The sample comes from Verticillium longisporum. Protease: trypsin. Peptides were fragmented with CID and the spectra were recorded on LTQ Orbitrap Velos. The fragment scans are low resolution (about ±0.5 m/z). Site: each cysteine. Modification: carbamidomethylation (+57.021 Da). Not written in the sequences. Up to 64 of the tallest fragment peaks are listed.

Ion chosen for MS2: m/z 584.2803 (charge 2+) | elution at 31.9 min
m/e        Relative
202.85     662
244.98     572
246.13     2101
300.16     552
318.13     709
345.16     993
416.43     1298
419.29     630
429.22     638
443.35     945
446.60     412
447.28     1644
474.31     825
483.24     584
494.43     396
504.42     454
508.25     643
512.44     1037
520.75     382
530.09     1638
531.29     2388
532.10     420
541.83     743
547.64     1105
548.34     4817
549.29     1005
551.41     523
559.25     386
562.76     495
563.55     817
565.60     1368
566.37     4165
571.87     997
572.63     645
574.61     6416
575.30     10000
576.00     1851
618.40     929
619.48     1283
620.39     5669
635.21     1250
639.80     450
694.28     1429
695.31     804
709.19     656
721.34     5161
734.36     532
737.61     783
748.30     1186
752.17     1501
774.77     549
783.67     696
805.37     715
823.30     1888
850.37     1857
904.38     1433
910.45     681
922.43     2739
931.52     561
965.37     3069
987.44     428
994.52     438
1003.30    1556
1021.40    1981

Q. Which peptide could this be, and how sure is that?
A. DSDETGFAVVK
Probability correct: 99%

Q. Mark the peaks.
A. 575.30 (p-18(2+)), 620.39 (y6), 721.34 (y7), 548.34 (b5), 965.37 (y9), 922.43 (b9), 246.13 (y2), 1021.40 (b10), 823.30 (b8), 850.37 (y8), 447.28 (b4), 530.09 (b5-18), 1003.30 (b10-18), 752.17 (b7), 904.38 (b9-18), 416.43 (y4), 549.29 (b5 M+1), 345.16 (y3), 563.55 (y5), 805.37 (b8-18), 318.13 (b3), 202.85 (b2), 429.22 (b4-18), 483.24 (y9(2+)), 300.16 (b3-18), 734.36 (b7-18)